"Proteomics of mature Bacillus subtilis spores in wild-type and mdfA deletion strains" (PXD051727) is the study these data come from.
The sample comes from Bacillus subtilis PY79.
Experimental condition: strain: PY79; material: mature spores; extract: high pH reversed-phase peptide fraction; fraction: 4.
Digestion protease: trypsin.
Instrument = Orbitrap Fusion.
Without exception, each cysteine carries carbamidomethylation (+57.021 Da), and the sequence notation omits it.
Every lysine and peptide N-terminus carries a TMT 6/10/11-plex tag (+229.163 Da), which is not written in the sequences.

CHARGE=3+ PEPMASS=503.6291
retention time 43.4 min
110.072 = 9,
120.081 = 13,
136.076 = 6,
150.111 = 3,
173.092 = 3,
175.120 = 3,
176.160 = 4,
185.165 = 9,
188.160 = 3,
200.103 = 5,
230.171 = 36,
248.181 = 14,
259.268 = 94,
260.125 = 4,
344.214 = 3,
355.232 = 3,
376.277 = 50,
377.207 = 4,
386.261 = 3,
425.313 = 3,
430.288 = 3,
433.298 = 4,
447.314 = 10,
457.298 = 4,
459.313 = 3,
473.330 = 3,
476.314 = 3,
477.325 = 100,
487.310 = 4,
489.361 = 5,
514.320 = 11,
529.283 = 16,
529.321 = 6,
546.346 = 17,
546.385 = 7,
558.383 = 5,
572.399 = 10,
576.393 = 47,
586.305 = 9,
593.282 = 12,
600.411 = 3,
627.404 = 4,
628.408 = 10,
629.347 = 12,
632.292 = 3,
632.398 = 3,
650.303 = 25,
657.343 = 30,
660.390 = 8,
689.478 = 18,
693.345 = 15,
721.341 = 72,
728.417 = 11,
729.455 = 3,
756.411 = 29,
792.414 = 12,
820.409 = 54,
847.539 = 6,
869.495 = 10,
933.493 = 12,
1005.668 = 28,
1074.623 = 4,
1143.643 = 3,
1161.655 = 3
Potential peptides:
1. M[+15.9949]TDGAVLVTK: 99%
Mods: oxidation on M1
Calculated mass: 1507.8686 Da
Precursor mass error: -2.0 ppm
Matched intensity: 61%
Cleavages seen: 8 of 9
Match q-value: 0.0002
Protein's organism: Bacillus subtilis
Precursor neutral mass: 1507.865 Da
Marked peaks:
110.072 = 9 [none],
120.081 = 13 [none],
136.076 = 6 [none],
150.111 = 3 [none],
173.092 = 3 [none],
175.120 = 3 [none],
176.160 = 4 [none],
185.165 = 9 [none],
188.160 = 3 [none],
200.103 = 5 [none],
230.171 = 36 [intact tag],
248.181 = 14 [none],
259.268 = 94 [none],
260.125 = 4 [none],
344.214 = 3 [none],
355.232 = 3 [none],
376.277 = 50 [y1+],
377.207 = 4 [b1+],
386.261 = 3 [y5-NH3++],
425.313 = 3 [none],
430.288 = 3 [none],
433.298 = 4 [none],
447.314 = 10 [none],
457.298 = 4 [none],
459.313 = 3 [y2-H2O+],
473.330 = 3 [none],
476.314 = 3 [none],
477.325 = 100 [y2+],
487.310 = 4 [none],
489.361 = 5 [none],
514.320 = 11 [none],
529.283 = 16 [b3-CH4SO+],
529.321 = 6 [none],
546.346 = 17 [none],
546.385 = 7 [none],
558.383 = 5 [y3-H2O+],
572.399 = 10 [none],
576.393 = 47 [y3+],
586.305 = 9 [b4-CH4SO+],
593.282 = 12 [b3+],
600.411 = 3 [none],
627.404 = 4 [none],
628.408 = 10 [none],
629.347 = 12 [none],
632.292 = 3 [b4-H2O+],
632.398 = 3 [none],
650.303 = 25 [b4+],
657.343 = 30 [b5-CH4SO+],
660.390 = 8 [none],
689.478 = 18 [y4+],
693.345 = 15 [a5+],
721.341 = 72 [b5+],
728.417 = 11 [none],
729.455 = 3 [none],
756.411 = 29 [b6-CH4SO+],
792.414 = 12 [a6+],
820.409 = 54 [b6+],
847.539 = 6 [none],
869.495 = 10 [b7-CH4SO+],
933.493 = 12 [b7+],
1005.668 = 28 [none],
1074.623 = 4 [none],
1143.643 = 3 [none],
1161.655 = 3 [none]